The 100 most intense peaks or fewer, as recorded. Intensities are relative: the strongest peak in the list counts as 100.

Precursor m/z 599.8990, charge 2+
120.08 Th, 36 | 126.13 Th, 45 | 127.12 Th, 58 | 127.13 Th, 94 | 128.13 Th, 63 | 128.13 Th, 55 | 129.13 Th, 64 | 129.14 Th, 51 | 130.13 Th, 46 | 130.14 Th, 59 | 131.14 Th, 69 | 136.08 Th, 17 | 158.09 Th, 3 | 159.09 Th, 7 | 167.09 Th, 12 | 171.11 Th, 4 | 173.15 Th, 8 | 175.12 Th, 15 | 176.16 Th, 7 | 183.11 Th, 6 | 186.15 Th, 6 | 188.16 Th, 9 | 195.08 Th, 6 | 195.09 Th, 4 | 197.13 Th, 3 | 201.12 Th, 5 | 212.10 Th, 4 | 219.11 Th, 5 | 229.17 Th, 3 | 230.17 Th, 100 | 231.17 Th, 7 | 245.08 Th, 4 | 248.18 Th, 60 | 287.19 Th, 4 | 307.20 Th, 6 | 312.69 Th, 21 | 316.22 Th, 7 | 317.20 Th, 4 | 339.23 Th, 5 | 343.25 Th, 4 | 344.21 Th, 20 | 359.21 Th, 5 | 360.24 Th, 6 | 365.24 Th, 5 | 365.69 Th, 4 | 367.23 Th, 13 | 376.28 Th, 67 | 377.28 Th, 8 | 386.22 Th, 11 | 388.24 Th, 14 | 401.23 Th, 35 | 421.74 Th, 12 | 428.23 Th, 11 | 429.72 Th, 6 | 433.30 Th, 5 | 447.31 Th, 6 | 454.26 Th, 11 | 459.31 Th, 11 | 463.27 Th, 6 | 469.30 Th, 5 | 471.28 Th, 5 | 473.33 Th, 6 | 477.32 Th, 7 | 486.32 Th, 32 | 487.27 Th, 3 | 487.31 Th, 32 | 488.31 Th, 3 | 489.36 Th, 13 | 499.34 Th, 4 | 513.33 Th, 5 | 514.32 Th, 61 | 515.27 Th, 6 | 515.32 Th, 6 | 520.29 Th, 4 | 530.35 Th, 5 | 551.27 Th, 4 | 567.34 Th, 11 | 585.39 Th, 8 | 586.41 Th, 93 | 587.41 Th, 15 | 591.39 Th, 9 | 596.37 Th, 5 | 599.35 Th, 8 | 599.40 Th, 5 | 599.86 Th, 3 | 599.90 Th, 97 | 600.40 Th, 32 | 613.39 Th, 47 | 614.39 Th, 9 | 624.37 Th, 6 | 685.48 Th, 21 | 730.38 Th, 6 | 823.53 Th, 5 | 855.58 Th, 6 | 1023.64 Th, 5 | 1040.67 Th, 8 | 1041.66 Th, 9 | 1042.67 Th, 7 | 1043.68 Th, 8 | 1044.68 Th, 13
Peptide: [TMT6plex]-NGIVPLK[TMT6plex]
How sure: probable, 95%
PTMs: a TMT 6/10/11-plex tag on the N-terminus and a TMT 6/10/11-plex tag on K7; Formula: C50[13C]8H101N11[15N]2O13; Calculated monoisotopic mass: 1197.7851 Da; Mass error: -1.4 ppm; Intensity explained: 69%; Cleavages seen: 6 of 6; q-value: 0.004; Protein match: N-acylneuraminate-9-phosphatase (NANP, Q8TBE9); Species: Homo sapiens
Peak labels:
tag reporter: 126.13
tag reporter: 127.12
tag reporter: 127.13
tag reporter: 128.13
tag reporter: 128.13
tag reporter: 129.13
tag reporter: 129.14
tag reporter: 130.13
tag reporter: 130.14
tag reporter: 131.14
cleaved tag: 230.17
cleaved tag isotope: 231.17
a(1): 316.22
b(1): 344.21
y(1): 376.28
y(1) isotope: 377.28
b(2): 401.23
a(3): 486.32
y(2): 489.36
b(3): 514.32
b(3) isotope: 515.32
a(4): 585.39
y(3): 586.41
y(3) isotope: 587.41
precursor-NH3 2+: 591.39
precursor 2+: 599.90
precursor 2+ isotope: 600.40
b(4): 613.39
b(4) isotope: 614.39
y(4): 685.48
b(6): 823.53
y(6): 855.58

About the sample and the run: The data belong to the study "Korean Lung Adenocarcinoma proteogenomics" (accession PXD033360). The sample was taken from Homo sapiens. Experimental condition: material: lung tissue; clinical group: never-smoker lung adenocarcinoma without EGFR or ALK alteration; extract: tryptic peptides, high-pH reversed-phase fraction, global proteome; fraction: 20. Proteins were subjected to digestion with trypsin. MS2 spectra: HCD, acquired on Q Exactive.